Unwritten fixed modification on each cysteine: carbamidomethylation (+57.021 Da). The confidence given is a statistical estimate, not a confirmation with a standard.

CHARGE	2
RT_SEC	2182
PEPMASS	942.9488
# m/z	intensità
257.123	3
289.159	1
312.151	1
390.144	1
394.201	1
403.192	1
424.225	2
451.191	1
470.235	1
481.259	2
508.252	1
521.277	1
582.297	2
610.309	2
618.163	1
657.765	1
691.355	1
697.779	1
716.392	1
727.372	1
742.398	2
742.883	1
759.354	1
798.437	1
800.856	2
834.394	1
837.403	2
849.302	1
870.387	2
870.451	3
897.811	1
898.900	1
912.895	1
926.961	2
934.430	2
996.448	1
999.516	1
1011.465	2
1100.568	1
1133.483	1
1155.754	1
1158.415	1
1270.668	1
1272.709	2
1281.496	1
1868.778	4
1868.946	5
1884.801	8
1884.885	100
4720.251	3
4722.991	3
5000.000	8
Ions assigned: y2 +NR at 289.159, y7 at 834.394, b5 at 508.252, prec-NH3²⁺ at 934.430, prec at 1884.885
Call: LADAHTQWQLTDSENR [weak]

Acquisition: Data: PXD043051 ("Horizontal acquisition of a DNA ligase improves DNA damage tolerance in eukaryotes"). Sample from Adineta vaga. Experimental condition: material: whole animal soluble protein extract. Digestion enzyme: trypsin. Instrument used: timsTOF Pro.